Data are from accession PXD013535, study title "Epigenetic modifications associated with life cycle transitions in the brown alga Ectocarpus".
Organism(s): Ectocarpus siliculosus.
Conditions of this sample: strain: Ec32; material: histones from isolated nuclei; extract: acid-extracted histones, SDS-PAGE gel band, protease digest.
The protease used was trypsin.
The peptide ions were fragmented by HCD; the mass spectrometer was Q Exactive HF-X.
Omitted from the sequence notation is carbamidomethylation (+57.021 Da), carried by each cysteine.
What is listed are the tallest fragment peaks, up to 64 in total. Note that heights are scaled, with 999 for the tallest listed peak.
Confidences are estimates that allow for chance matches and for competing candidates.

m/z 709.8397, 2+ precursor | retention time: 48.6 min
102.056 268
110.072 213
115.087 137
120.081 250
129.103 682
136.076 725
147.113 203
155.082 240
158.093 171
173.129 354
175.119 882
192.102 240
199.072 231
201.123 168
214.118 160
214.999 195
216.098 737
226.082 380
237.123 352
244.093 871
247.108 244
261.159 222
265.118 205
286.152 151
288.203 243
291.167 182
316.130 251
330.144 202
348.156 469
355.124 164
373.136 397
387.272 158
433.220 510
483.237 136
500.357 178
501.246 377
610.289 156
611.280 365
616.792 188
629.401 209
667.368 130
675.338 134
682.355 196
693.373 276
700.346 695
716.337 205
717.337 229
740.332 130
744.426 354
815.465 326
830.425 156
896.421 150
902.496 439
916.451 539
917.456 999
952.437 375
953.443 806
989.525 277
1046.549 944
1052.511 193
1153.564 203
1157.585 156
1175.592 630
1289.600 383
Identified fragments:
102.056	E immonium
158.093	y1-NH3
175.119	y1
216.098	a2
226.082	b2-H2O
244.093	b2
288.203	y2
355.124	b3-H2O
373.136	b3
387.272	y3
500.357	y4
629.401	y5
744.426	y6
815.465	y7
902.496	y8
989.525	y9
1046.549	y10
1157.585	y11-H2O
1175.592	y11
Putative peptide: NEEGSSADELVLR [0.99]
Formula: C57H95N17O25
Calculated monoisotopic mass: 1417.6685 Da
Precursor mass error: -2.6 ppm
Backbone bonds with an ion: 11 of 12
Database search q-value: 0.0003
Protein: Arrestin-like N-terminal domain-containing protein (Esi_0309_0039, D7FWP5)